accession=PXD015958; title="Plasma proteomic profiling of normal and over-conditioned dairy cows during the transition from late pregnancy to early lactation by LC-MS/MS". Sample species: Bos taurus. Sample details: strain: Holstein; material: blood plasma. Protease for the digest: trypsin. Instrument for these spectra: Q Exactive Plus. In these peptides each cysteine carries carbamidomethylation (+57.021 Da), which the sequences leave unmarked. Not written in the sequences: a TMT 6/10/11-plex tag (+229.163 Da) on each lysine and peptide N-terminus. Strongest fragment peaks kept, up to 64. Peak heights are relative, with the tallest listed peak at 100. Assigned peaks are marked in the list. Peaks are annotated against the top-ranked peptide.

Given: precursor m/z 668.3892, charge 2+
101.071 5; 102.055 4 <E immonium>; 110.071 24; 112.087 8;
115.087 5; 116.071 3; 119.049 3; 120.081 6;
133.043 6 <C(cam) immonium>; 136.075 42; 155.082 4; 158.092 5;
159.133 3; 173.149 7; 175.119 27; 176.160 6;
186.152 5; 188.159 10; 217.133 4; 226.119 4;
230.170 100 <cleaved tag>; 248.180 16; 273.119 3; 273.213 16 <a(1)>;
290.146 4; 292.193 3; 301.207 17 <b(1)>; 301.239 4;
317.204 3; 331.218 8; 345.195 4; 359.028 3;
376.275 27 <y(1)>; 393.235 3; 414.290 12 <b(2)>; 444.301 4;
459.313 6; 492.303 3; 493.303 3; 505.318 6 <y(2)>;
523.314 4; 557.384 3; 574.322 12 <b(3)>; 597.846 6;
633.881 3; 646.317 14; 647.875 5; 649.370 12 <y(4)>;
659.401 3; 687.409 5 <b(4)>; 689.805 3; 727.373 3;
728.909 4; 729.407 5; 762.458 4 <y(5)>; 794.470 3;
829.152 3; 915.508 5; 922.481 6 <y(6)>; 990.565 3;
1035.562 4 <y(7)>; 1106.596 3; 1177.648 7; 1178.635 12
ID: ALCIGSEK (confidence 99%)
Formula: C52[13C]8H104N12[15N]2O17S
Monoisotopic mass: 1334.7634 Da
Precursor error: +0.4 ppm
Share of listed intensity explained: 42%
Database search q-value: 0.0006
Peptide ends: one end was not made by the enzyme